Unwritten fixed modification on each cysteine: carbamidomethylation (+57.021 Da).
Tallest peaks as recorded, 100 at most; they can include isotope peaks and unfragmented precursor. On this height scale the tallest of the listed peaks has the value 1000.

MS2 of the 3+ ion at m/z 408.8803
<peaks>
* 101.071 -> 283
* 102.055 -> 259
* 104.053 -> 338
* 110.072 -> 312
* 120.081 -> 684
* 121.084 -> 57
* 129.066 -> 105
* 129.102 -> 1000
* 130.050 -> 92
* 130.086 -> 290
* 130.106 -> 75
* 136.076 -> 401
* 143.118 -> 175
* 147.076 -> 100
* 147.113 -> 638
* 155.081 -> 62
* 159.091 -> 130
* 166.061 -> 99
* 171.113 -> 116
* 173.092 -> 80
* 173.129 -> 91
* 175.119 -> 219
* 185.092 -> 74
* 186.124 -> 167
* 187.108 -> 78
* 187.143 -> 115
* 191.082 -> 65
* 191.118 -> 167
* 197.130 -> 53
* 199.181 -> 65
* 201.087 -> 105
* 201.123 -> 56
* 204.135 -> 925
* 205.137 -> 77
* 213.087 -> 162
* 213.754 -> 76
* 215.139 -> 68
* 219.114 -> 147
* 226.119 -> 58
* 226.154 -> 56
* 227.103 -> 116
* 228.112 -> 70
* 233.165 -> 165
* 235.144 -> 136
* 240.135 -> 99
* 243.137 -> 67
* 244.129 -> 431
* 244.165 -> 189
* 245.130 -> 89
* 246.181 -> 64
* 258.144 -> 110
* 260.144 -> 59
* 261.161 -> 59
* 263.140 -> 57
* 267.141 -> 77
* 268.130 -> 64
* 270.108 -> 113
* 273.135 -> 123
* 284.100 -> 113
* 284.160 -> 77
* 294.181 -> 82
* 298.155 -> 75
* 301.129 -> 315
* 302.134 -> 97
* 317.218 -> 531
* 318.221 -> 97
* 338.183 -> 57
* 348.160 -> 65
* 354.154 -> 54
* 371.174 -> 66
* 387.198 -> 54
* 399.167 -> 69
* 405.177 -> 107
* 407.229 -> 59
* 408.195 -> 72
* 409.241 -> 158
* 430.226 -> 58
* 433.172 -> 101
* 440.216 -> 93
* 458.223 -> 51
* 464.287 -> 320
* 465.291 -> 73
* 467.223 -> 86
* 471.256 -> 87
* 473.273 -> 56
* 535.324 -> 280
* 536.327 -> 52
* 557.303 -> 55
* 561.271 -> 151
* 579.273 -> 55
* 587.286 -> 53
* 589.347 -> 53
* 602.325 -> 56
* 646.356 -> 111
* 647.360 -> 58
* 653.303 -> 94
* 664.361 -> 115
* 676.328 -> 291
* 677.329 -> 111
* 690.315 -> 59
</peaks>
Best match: MKETAEAFLGK
Confidence: 0.99
Other candidates: none
Elemental formula: C54H89N13O17S | Calculated monoisotopic mass: 1223.6220 Da | Error: -2.4 ppm | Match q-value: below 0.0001
Explained peaks:
* 147.113 = y1 +K
* 204.135 = y2 +G
* 317.218 = y3 +L
* 464.287 = y4 +F
* 535.324 = y5 +A
* 664.361 = y6 +E
* 260.144 = b2 +MK
* 561.271 = b5 +ETA
* 690.315 = b6 +E
* 129.102 = y1-H2O
* 130.086 = y1-NH3
* 186.124 = y2-H2O
* 187.108 = y2-NH3
* 646.356 = y6-H2O
* 371.174 = b3-H2O
* 302.134 = int ETA
* 102.055 = immonium E
* 104.053 = immonium M
* 120.081 = immonium F
* 121.084 = immonium F isotope
* 130.106 = y1-H2O isotope
* 205.137 = y2 isotope
* 318.221 = y3 isotope
* 465.291 = y4 isotope
* 536.327 = y5 isotope
* 647.360 = y6-H2O isotope

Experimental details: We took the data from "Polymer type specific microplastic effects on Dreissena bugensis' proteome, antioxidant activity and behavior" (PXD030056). Organism: Dreissena rostriformis bugensis. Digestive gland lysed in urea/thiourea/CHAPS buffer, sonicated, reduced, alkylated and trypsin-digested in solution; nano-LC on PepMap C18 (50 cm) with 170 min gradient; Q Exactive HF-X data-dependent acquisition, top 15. Enzyme: trypsin. Spectrometer: Q Exactive HF-X.